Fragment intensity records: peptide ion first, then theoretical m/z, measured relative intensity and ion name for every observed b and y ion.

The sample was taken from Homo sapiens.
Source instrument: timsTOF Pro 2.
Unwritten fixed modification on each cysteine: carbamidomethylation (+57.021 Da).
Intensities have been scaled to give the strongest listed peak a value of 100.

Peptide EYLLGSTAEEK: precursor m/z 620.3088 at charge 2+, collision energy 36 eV
mz 293.113 intens 26 = b2
mz 405.198 intens 39 = y3
mz 406.197 intens 51 = b3
mz 577.283 intens 25 = y5
mz 664.315 intens 45 = y6
mz 721.336 intens 66 = y7
mz 834.420 intens 100 = y8
mz 835.420 intens 25 = b8
mz 947.504 intens 51 = y9
mz 964.462 intens 42 = b9
mz 1110.568 intens 29 = y10

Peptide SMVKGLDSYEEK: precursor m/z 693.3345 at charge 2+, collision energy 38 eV
mz 276.155 intens 100 = y2
mz 405.198 intens 60 = y3
mz 568.261 intens 68 = y4
mz 655.293 intens 36 = y5
mz 731.376 intens 19 = b7
mz 981.471 intens 52 = b9
mz 1110.514 intens 62 = b10
mz 1239.556 intens 7 = b11

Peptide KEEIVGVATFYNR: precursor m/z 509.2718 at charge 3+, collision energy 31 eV
mz 258.145 intens 55 = b2
mz 289.162 intens 87 = y2
mz 387.187 intens 37 = b3
mz 452.225 intens 50 = y3
mz 464.261 intens 73 = b9++
mz 500.271 intens 42 = b4
mz 599.294 intens 100 = y4
mz 599.340 intens 28 = b5
mz 656.361 intens 67 = b6
mz 700.341 intens 99 = y5
mz 755.430 intens 30 = b7
mz 771.378 intens 47 = y6
mz 826.467 intens 47 = b8
mz 927.468 intens 50 = y8
mz 927.515 intens 35 = b9

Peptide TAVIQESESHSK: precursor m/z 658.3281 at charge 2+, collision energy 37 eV
mz 272.160 intens 100 = b3
mz 371.204 intens 77 = y3
mz 385.245 intens 87 = b4
mz 458.236 intens 41 = y4
mz 587.278 intens 82 = y5
mz 674.310 intens 65 = y6
mz 803.353 intens 55 = y7
mz 858.420 intens 56 = b8
mz 931.412 intens 56 = y8
mz 1044.496 intens 97 = y9
mz 1143.564 intens 41 = y10

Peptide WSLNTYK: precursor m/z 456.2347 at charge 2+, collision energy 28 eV
mz 310.176 intens 37 = y2
mz 411.224 intens 59 = y3
mz 525.267 intens 62 = y4
mz 602.293 intens 37 = b5
mz 638.351 intens 69 = y5
mz 725.383 intens 100 = y6
mz 765.357 intens 40 = b6

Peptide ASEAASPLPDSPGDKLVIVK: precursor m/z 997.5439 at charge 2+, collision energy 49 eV
mz 288.119 intens 19 = b3
mz 359.156 intens 58 = b4
mz 359.265 intens 27 = y3
mz 430.193 intens 100 = b5
mz 517.225 intens 47 = b6
mz 571.418 intens 45 = y5
mz 614.278 intens 53 = b7
mz 699.513 intens 29 = y6
mz 727.362 intens 68 = b8
mz 1055.646 intens 33 = y10
mz 1267.726 intens 29 = y12
mz 1477.862 intens 42 = y14
mz 1564.895 intens 32 = y15
mz 1635.822 intens 31 = b17

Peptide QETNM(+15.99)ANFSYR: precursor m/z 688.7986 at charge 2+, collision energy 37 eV
mz 425.214 intens 100 = y3
mz 572.283 intens 14 = y4
mz 686.326 intens 33 = y5
mz 691.272 intens 30 = b6
mz 757.363 intens 31 = y6
mz 904.398 intens 27 = y7
mz 952.383 intens 44 = b8
mz 1018.441 intens 34 = y8
mz 1119.489 intens 36 = y9
mz 1248.531 intens 27 = y10

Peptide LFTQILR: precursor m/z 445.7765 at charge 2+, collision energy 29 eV
mz 261.160 intens 26 = b2
mz 288.203 intens 19 = y2
mz 401.287 intens 19 = y3
mz 529.346 intens 25 = y4
mz 603.350 intens 21 = b5
mz 630.393 intens 100 = y5
mz 777.462 intens 63 = y6

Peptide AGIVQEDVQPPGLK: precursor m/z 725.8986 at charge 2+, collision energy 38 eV
mz 341.218 intens 69 = b4
mz 511.324 intens 55 = y5
mz 639.382 intens 38 = y6
mz 713.346 intens 63 = b7
mz 738.451 intens 39 = y7
mz 853.478 intens 55 = y8
mz 940.473 intens 91 = b9
mz 982.520 intens 55 = y9
mz 1037.526 intens 100 = b10
mz 1110.579 intens 43 = y10
mz 1134.579 intens 23 = b11
mz 1209.647 intens 35 = y11

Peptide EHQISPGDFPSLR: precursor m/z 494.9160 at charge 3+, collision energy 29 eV
mz 267.109 intens 42 = b2
mz 288.203 intens 28 = y2
mz 310.182 intens 39 = y5++
mz 375.182 intens 53 = b7++
mz 375.235 intens 39 = y3
mz 395.167 intens 29 = b3
mz 444.732 intens 54 = y8++
mz 472.288 intens 100 = y4
mz 508.251 intens 29 = b4
mz 595.283 intens 73 = b5
mz 598.273 intens 32 = b11++
mz 619.356 intens 86 = y5
mz 692.336 intens 24 = b6
mz 734.383 intens 84 = y6
mz 749.358 intens 55 = b7
mz 791.405 intens 41 = y7
mz 864.385 intens 32 = b8
mz 888.457 intens 50 = y8
mz 1011.453 intens 31 = b9

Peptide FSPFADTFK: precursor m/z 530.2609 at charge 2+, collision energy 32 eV
mz 395.229 intens 43 = y3
mz 510.256 intens 77 = y4
mz 581.293 intens 73 = y5
mz 728.361 intens 85 = y6
mz 766.341 intens 72 = b7
mz 825.414 intens 100 = y7
mz 912.446 intens 49 = y8

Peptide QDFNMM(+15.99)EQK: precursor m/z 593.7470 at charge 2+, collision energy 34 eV
mz 275.171 intens 65 = y2
mz 391.161 intens 20 = b3
mz 505.204 intens 47 = b4
mz 551.249 intens 58 = y4
mz 636.245 intens 100 = b5
mz 682.290 intens 54 = y5
mz 796.333 intens 75 = y6
mz 912.323 intens 45 = b7
mz 943.401 intens 61 = y7
mz 1058.428 intens 21 = y8